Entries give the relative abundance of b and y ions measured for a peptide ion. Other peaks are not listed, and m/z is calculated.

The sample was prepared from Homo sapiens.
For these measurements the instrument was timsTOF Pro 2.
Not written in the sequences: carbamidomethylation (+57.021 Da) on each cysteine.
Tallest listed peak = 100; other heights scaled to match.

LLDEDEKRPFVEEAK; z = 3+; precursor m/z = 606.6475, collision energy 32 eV
<peaks>
pk 227.175 100 b2
pk 342.202 24 b3
pk 500.259 51 b8 2+
pk 552.314 40 y9 2+
pk 674.349 49 y11 2+
pk 738.870 49 y12 2+
pk 796.384 65 y13 2+
pk 800.896 51 b13 2+
pk 819.425 52 y7
pk 852.926 54 y14 2+
pk 1103.621 30 y9
pk 1232.663 19 y10
</peaks>

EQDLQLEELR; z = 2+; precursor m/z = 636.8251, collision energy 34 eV
<peaks>
pk 288.203 15 y2
pk 373.135 28 b3
pk 417.246 31 y3
pk 486.219 24 b4
pk 546.288 27 y4
pk 614.278 9 b5
pk 659.372 100 y5
pk 787.431 50 y6
pk 900.515 9 y7
pk 985.447 12 b8
pk 1015.542 22 y8
pk 1098.531 18 b9
</peaks>

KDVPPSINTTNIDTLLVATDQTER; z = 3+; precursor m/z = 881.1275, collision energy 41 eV
<peaks>
pk 304.162 39 y2
pk 343.198 74 b3
pk 405.209 35 y3
pk 440.250 45 b4
pk 460.228 100 y8 2+
pk 516.770 62 y9 2+
pk 527.282 54 b10 2+
pk 533.268 55 y4
pk 537.303 29 b5
pk 584.304 49 b11 2+
pk 624.335 25 b6
pk 640.846 47 b12 2+
pk 648.295 22 y5
pk 698.359 73 b13 2+
pk 737.419 40 b7
pk 748.883 35 b14 2+
pk 749.342 53 y6
pk 805.425 55 b15 2+
pk 820.380 78 y7
pk 851.462 32 b8
pk 861.967 45 b16 2+
pk 911.501 34 b17 2+
pk 919.448 64 y8
pk 947.020 42 b18 2+
pk 952.510 37 b9
pk 997.544 12 b19 2+
pk 1009.524 36 y18 2+
pk 1032.532 48 y9
pk 1053.557 22 b10
pk 1167.600 23 b11
pk 1169.610 34 b22 2+
pk 1246.664 25 y11
pk 1280.684 22 b12
pk 1361.691 31 y12
pk 1496.759 25 b14
pk 1609.843 27 b15
</peaks>

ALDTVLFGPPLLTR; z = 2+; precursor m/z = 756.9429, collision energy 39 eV
<peaks>
pk 185.128 10 b2
pk 300.155 10 b3
pk 389.251 47 y3
pk 401.203 62 b4
pk 500.271 100 b5
pk 613.356 23 b6
pk 696.440 48 y6
pk 753.462 37 y7
pk 760.424 23 b7
pk 817.445 51 b8
pk 900.530 82 y8
pk 1013.614 49 y9
pk 1112.683 30 y10
pk 1328.757 26 y12
</peaks>

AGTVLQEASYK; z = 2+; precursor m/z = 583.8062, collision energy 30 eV
<peaks>
pk 397.208 63 y3
pk 442.266 100 b5
pk 468.245 44 y4
pk 597.288 52 y5
pk 699.367 83 b7
pk 725.346 58 y6
pk 838.430 43 y7
pk 937.499 48 y8
pk 1038.547 39 y9
</peaks>

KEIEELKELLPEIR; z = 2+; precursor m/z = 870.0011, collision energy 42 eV
<peaks>
pk 288.203 19 y2
pk 371.229 19 b3
pk 500.271 22 b4
pk 514.298 33 y4
pk 627.382 28 y5
pk 629.314 2 b5
pk 740.466 5 y6
pk 742.398 17 b6
pk 869.509 19 y7
pk 870.493 100 b7
pk 997.604 12 y8
pk 999.536 12 b8
pk 1110.688 25 y9
pk 1112.620 12 b9
pk 1225.704 17 b10
pk 1451.799 14 b12
</peaks>

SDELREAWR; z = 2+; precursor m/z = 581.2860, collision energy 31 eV
<peaks>
pk 332.109 96 b3
pk 561.278 41 y4
pk 601.294 75 b5
pk 730.337 65 b6
pk 801.374 100 b7
pk 959.506 64 y7
pk 987.453 43 b8
pk 1074.533 44 y8
</peaks>

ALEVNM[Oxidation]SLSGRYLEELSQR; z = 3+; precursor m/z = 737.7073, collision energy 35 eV
<peaks>
pk 669.330 48 b12 2+
pk 669.344 77 y11 2+
pk 725.872 56 b13 2+
pk 725.886 30 y12 2+
pk 761.350 28 b7
pk 874.434 92 b8
pk 949.475 44 y16 2+
pk 1013.997 100 y17 2+
pk 1070.539 74 y18 2+
pk 1337.652 37 b12
pk 1337.681 29 y11
</peaks>